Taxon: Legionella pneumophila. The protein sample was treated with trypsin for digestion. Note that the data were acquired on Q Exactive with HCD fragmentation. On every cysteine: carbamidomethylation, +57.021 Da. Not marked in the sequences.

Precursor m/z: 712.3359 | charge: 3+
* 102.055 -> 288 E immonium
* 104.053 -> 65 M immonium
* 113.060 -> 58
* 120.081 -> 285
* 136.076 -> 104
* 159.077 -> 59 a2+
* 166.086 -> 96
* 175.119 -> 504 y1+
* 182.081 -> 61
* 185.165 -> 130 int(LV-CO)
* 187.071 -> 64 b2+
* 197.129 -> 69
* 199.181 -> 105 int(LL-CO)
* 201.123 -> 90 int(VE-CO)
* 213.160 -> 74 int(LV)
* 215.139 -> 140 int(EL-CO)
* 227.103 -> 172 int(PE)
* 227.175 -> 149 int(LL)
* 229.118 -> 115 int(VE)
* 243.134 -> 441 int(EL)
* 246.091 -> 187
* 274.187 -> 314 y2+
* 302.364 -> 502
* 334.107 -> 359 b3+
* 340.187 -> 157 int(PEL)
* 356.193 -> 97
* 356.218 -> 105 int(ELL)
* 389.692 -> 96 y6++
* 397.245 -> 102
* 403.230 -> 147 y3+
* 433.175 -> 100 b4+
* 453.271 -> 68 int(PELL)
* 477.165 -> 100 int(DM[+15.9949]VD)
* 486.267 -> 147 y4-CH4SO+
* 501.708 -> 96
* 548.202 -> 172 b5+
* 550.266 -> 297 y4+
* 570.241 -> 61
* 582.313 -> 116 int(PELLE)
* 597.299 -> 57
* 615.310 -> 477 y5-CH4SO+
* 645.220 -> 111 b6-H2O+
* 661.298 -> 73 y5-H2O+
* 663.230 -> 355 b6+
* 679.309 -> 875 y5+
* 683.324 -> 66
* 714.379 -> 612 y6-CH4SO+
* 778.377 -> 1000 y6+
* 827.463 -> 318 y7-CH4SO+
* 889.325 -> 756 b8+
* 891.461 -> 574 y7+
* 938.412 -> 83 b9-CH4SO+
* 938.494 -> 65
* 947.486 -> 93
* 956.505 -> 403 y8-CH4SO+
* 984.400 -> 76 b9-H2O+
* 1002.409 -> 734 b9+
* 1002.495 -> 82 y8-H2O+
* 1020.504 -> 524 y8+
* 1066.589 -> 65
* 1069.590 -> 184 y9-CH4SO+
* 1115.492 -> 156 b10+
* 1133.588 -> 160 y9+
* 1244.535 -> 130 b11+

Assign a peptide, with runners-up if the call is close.
ADM[+15.9949]VDDPELLELVEM[+15.9949]EVR (secure)

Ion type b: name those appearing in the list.
b2, b3, b4, b5, b6, b8, b9, b10 and b11.

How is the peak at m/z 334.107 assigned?
It is b3+ at m/z 334.107: the first 3 residues (ADM), charge 1+.

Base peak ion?
mz=778.377; ion=y6+; description=the last 6 residues (VEMEVR), charge 1+